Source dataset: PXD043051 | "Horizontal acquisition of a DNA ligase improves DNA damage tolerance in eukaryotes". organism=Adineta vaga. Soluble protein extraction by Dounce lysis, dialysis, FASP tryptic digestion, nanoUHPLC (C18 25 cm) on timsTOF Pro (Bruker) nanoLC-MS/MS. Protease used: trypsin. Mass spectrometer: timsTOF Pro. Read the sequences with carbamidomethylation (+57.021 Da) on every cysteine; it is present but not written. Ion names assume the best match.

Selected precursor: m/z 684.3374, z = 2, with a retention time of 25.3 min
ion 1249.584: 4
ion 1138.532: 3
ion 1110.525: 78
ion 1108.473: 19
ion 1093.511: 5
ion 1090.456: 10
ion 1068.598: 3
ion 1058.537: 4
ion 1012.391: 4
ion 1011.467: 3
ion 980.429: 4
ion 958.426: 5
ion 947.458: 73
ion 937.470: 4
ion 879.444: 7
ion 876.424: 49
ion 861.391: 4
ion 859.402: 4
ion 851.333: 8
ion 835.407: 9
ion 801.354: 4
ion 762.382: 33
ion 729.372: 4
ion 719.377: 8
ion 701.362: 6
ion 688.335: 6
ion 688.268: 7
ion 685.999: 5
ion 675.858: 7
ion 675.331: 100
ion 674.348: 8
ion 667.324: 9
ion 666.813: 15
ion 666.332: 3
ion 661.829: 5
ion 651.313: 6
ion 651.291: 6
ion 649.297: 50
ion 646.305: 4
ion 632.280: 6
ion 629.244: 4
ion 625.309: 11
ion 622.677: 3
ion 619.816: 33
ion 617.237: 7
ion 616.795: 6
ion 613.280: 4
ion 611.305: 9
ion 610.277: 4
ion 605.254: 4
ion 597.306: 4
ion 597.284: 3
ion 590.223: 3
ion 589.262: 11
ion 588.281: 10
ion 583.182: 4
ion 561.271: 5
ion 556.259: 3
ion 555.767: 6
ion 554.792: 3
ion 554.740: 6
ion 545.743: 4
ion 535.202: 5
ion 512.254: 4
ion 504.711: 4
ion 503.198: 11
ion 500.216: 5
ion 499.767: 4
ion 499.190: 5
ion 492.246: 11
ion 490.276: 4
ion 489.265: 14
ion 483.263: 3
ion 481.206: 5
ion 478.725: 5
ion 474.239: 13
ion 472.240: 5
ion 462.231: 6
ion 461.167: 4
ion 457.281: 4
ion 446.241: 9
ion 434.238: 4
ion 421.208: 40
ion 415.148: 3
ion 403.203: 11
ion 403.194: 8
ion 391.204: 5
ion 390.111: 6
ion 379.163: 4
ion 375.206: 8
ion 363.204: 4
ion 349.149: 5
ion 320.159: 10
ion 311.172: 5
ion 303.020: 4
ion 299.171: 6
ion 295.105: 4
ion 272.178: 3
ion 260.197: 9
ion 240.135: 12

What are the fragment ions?
240.135 (b2-H2O), 260.197 (y2), 299.171 (ANI internal), 349.149 (YAN internal), 363.204 (KYA internal), 403.194 (b3-H2O), 421.208 (b3), 472.240 (y4-NH3), 474.239 (y8++), 489.265 (y4), 492.246 (b4), 554.740 (b9++), 555.767 (y9++), 588.281 (b5-H2O), 589.262 (b5-NH3), 611.305 (y10-NH3++), 619.816 (y10++), 649.297 (y5), 675.331 (precursor-H2O++), 701.362 (b6-H2O), 719.377 (b6), 762.382 (y6), 859.402 (y7-NH3), 861.391 (b7-H2O), 876.424 (y7), 947.458 (y8), 1090.456 (b9-H2O), 1108.473 (b9), 1110.525 (y9)

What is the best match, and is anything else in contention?
EKYANICNDLK
Reliability: 99%
Competing matches: nothing close